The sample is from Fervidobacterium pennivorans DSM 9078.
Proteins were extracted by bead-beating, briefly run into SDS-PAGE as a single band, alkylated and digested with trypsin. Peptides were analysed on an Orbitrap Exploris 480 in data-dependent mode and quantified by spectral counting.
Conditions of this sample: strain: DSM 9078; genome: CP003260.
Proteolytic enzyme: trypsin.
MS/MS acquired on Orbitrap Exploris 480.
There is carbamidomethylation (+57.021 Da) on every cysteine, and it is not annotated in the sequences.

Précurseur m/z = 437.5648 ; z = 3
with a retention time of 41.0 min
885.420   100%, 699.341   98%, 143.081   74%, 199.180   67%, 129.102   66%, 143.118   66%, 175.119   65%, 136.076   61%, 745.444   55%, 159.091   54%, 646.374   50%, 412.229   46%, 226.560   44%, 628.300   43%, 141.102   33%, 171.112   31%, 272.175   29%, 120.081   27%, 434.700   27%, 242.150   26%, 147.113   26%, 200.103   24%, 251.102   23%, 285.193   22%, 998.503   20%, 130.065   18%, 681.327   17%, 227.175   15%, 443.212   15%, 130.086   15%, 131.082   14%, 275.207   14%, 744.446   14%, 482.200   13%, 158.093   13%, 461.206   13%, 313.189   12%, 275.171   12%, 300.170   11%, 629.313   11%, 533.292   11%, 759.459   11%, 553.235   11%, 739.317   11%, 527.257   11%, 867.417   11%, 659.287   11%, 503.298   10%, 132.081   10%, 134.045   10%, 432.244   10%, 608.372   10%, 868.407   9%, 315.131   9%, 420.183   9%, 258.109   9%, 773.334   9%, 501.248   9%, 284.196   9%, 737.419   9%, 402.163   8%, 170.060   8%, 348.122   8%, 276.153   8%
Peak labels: 885.420: y8; 699.341: y7; 143.081: b2; 129.102: y1-18; 159.091: Imm-W; 412.229: y4; 628.300: y6; 434.700: y8-17(2+); 242.150: internal AGI; 147.113: y1; 200.103: b3; 285.193: a4; 998.503: y9; 681.327: y7-18; 443.212: y8(2+); 130.086: y1-17; 313.189: b4; 275.171: y3; 527.257: y5; 867.417: y8-18; 284.196: internal GII
Proposed peptides:
* AAGIIWATDHGAK (0.99)
Mods: none | Molecular formula: C59H91N17O17 | Calculated monoisotopic mass: 1309.6779 Da | Precursor error: -4.0 ppm | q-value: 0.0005 | Measured neutral mass: 1309.673 Da | Order not shown by the fragments: G11-A12